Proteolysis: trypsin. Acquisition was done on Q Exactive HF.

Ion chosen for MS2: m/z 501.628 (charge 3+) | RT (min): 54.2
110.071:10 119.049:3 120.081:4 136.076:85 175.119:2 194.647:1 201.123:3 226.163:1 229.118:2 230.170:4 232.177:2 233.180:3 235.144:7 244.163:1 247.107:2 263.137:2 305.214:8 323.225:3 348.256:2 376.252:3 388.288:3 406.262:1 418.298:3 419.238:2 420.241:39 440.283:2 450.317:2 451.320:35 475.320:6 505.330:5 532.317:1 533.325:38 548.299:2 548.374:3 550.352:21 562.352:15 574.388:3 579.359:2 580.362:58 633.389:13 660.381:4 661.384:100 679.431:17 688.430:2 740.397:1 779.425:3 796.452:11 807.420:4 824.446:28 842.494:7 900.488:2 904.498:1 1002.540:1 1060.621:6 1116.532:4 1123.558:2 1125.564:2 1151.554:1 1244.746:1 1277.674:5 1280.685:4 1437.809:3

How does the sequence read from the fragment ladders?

Precursor m/z 501.628 at 3+ works out to 1501.862 Da neutral mass.

In the y series, reading runs from the C-terminus and begins at water plus a proton (19.018):
y1 451.320: +432.302 = K(+304.21)
y2 580.362: +129.042 = E
y3 679.431: +99.069 = V
y4 842.494: +163.063 = Y
Step from the final y ion to the whole peptide (MH+): 660.38 = an unassigned stretch

b series | from N-terminus | start H+ (1.007):
b1 420.241: +419.234 = D with the terminal +304.21
b2 533.325: +113.084 = L/I
b3 661.384: +128.059 = Q
b4 824.446: +163.062 = Y
Delta (MH+ - H2O - last b): 660.41 = an unassigned stretch

The peptide matched here is [+304.2071]-DLQYVEK[+304.2071]; its mass is calculated as 1501.864 Da. Caveat: nothing in these steps tells L from I.

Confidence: 0.99
Annotation:
661.384 b3
136.076 imm Y
580.362 y2
420.241 b1
533.325 b2
451.320 y1
824.446 b4
679.431 y3
562.352 y2-H2O
633.389 a3
796.452 a4
305.214 whole tag
235.144 int(YV-CO)
842.494 y4
505.330 a2
807.420 b4-NH3
201.123 int(VE-CO)
229.118 int(VE)
263.137 int(YV)
226.163 y1(2+)